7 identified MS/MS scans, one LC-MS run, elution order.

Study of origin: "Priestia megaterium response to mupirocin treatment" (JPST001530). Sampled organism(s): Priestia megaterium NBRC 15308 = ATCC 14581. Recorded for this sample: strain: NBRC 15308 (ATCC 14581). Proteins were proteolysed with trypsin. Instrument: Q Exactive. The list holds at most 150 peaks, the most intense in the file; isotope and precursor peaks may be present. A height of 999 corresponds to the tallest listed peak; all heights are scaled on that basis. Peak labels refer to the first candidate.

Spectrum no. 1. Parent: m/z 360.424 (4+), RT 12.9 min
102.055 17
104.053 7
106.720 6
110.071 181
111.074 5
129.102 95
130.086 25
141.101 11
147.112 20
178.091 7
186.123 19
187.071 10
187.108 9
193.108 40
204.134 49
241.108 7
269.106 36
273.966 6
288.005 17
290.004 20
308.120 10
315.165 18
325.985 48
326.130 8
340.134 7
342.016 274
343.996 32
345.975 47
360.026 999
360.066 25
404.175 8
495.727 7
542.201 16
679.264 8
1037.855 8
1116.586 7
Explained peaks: 147.112 (y1 +K), 204.134 (y2 +G), 269.106 (b2 +HM), 326.130 (b3 +G), 542.201 (b5 +TD), 679.264 (b6 +H), 340.134 (b6²⁺), 129.102 (y1-H2O), 130.086 (y1-NH3), 186.123 (y2-H2O), 187.108 (y2-NH3), 315.165 (y3-H2O), 308.120 (b3-H2O), 241.108 (a2), 102.055 (immonium E), 104.053 (immonium M), 110.071 (immonium H), 111.074 (immonium H+i)
Top hit: HMGTDHKVEAEGK
ID confidence: high

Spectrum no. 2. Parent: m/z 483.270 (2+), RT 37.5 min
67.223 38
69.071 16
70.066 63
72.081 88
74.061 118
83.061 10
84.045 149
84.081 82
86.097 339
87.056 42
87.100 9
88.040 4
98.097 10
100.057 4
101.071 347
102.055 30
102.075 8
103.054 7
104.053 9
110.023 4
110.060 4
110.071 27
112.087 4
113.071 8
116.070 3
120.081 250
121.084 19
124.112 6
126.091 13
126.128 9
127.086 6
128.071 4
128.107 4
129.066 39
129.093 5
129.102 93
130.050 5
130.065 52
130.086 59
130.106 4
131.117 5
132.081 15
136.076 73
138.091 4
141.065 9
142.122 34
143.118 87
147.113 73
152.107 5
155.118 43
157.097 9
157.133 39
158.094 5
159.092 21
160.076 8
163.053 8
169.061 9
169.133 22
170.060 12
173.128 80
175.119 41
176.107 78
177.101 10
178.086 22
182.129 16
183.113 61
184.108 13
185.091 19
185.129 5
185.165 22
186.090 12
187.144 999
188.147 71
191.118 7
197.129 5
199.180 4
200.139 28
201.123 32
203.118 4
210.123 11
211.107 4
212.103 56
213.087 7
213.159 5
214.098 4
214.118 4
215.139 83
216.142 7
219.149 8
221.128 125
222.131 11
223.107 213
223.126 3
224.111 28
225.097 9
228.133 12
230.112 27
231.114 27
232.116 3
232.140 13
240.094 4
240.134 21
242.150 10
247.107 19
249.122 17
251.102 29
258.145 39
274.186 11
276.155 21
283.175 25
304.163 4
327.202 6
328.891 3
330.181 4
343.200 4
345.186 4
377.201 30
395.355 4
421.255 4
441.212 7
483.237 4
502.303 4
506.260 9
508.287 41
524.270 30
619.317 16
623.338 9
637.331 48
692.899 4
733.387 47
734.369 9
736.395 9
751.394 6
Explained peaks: 147.113 (y1 +K), 276.155 (y2 +E), 377.201 (y3 +T), 524.270 (y4 +F), 623.338 (y5 +V), 751.394 (y6 +Q), 215.139 (b2 +TL), 343.200 (b3 +Q), 129.102 (y1-H2O), 130.086 (y1-NH3), 258.145 (y2-H2O), 506.260 (y4-H2O), 733.387 (y6-H2O), 734.369 (y6-NH3), 197.129 (b2-H2O), 74.061 (a1), 187.144 (a2), 200.139 (internal QV-CO), 221.128 (internal FT-CO), 228.133 (internal QV), 231.114 (internal FT-H2O), 242.150 (internal LQ), 249.122 (internal FT), 72.081 (immonium V), 84.045 (immonium E-H2O), 84.081 (immonium K-NH3), 86.097 (immonium L/I), 101.071 (immonium Q), 102.055 (immonium E), 120.081 (immonium F), 87.100 (immonium L/I+i), 102.075 (immonium Q+i), 121.084 (immonium F+i), 188.147 (a2+i), 216.142 (b2+i), 222.131 (internal FT-CO+i), 232.116 (internal FT-H2O+i)
Top hit: TLQVFTEK
ID confidence: high

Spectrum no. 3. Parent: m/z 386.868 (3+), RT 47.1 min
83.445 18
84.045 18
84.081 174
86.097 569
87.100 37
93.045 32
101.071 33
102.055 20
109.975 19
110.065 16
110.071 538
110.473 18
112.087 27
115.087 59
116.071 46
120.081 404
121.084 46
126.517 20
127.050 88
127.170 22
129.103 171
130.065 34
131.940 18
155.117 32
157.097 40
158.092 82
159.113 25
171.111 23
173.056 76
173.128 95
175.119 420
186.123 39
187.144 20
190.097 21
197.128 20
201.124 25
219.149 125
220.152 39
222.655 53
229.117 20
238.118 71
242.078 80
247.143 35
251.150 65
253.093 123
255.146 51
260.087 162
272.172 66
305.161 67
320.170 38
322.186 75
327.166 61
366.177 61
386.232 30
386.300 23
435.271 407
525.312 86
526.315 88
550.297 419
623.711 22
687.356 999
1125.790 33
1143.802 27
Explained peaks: 175.119 (y1 +R), 322.186 (y2 +F), 435.271 (y3 +I), 550.297 (y4 +D), 687.356 (y5 +H), 157.097 (b2 +VG), 158.092 (y1-NH3), 305.161 (y2-NH3), 129.103 (a2), 173.056 (internal GD), 173.128 (internal SI-CO), 201.124 (internal SI), 229.117 (internal DI), 242.078 (internal GDS-H2O), 251.150 (internal IH), 253.093 (internal HD), 260.087 (internal GDS), 366.177 (internal IHD), 86.097 (immonium L/I), 110.071 (immonium H), 112.087 (immonium R-NH3), 120.081 (immonium F), 87.100 (immonium L/I+i), 121.084 (immonium F+i)
Top hit: VGDSIHDIFR
ID confidence: high

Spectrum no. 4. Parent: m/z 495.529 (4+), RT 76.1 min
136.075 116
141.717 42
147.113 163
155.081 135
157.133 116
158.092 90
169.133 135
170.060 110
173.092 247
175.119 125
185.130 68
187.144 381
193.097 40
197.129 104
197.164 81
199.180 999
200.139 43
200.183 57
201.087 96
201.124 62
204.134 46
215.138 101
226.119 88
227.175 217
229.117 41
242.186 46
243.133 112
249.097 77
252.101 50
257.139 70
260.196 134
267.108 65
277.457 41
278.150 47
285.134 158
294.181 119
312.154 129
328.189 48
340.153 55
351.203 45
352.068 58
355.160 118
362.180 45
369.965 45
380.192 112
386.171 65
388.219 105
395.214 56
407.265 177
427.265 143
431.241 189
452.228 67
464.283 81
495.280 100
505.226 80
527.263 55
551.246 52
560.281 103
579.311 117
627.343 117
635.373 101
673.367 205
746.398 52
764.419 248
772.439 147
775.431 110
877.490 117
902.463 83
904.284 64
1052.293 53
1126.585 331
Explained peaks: 147.113 (y1 +K), 294.181 (y2 +F), 431.241 (y3 +H), 560.281 (y4 +E), 673.367 (y5 +L), 772.439 (y6 +V), 1126.585 (y9 +PQE), 227.175 (b2 +LL), 199.180 (a2), 355.160 (internal PQE), 362.180 (internal LEH-H2O), 380.192 (internal LEH), 427.265 (internal NAKL), 527.263 (internal LEHF), 200.183 (a2+i)
Top hit: LLAENAKLPQEVLEHFK
ID confidence: high

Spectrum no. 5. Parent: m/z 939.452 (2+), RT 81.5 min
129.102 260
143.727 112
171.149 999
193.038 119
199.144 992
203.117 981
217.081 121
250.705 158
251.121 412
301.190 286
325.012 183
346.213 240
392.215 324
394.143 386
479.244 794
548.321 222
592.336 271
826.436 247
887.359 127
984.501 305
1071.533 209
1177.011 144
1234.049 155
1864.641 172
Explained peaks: 392.215 (y4), 479.244 (y5 +S), 592.336 (y6 +L), 826.436 (y8 +SF), 984.501 (y10 +GT), 1071.533 (y11 +S), 199.144 (b2 +VV), 346.213 (b3 +F), 129.102 (y1-H2O), 171.149 (a2), 217.081 (internal DT), 394.143 (internal FMD)
Top hit: VVFMDTNSGTSFLSGSTK
ID confidence: fairly high

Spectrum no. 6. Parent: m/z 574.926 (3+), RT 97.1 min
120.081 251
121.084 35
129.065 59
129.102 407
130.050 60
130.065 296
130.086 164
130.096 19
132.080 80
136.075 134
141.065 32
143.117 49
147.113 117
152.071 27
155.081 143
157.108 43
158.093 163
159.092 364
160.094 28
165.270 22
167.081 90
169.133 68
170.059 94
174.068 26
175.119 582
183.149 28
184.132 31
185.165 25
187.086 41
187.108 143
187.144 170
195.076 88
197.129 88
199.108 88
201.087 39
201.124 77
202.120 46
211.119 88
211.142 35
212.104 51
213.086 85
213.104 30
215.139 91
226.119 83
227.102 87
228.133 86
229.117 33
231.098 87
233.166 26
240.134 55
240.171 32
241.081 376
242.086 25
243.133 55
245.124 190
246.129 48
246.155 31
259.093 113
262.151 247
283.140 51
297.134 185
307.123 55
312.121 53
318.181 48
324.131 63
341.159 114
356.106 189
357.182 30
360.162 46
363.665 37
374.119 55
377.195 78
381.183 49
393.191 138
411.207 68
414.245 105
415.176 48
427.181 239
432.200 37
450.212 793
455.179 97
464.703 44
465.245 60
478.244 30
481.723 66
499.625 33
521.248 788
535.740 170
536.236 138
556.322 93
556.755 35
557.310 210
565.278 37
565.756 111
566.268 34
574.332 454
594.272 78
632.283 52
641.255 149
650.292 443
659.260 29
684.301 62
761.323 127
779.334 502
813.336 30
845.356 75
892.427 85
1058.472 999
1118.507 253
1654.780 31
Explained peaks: 175.119 (y1 +R), 262.151 (y2 +S), 393.191 (y3 +M), 450.212 (y4 +G), 521.248 (y5 +A), 650.292 (y6 +E), 779.334 (y7 +E), 259.093 (b2 +EE), 374.119 (b3 +D), 659.260 (b5 +VW), 157.108 (y1-H2O), 158.093 (y1-NH3), 245.124 (y2-NH3), 432.200 (y4-H2O), 632.283 (y6-H2O), 761.323 (y7-H2O), 241.081 (b2-H2O), 356.106 (b3-H2O), 455.179 (b4-H2O), 641.255 (b5-H2O), 813.336 (b7-H2O), 231.098 (a2), 129.065 (internal AG), 187.144 (internal TI-CO), 197.129 (internal TI-H2O), 201.087 (internal EA), 215.139 (internal TI), 243.133 (internal IE), 159.092 (immonium W), 160.094 (immonium W+i), 242.086 (b2-H2O+i), 246.129 (y2-NH3+i)
Top hit: EEDVWATIEEAGMSR
ID confidence: high

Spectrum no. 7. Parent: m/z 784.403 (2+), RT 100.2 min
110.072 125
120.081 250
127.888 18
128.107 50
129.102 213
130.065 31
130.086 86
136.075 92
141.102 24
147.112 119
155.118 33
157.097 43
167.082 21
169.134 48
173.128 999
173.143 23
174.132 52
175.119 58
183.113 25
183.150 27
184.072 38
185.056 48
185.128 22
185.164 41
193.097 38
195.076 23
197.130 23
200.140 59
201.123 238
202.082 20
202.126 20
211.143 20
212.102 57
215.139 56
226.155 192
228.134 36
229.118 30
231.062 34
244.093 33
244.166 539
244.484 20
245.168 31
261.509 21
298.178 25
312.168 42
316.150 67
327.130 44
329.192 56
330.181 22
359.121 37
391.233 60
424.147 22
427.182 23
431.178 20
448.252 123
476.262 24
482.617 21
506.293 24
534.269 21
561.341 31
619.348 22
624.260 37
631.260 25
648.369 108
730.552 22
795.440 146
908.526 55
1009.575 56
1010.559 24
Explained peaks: 147.112 (y1 +K), 244.166 (y2 +P), 391.233 (y3 +F), 448.252 (y4 +G), 561.341 (y5 +L), 648.369 (y6 +S), 795.440 (y7 +F), 908.526 (y8 +L), 1009.575 (y9 +T), 201.123 (b2 +SL), 316.150 (b3 +D), 431.178 (b4 +D), 129.102 (y1-H2O), 130.086 (y1-NH3), 226.155 (y2-H2O), 183.113 (b2-H2O), 173.128 (a2), 197.130 (internal TL-H2O), 215.139 (internal TL), 229.118 (internal LD), 231.062 (internal DD), 244.093 (internal DQ), 359.121 (internal DDQ), 120.081 (immonium F), 174.132 (a2+i), 202.126 (b2+i), 245.168 (y2+i)
Top hit: SLDDQTLFSLGFPK
ID confidence: high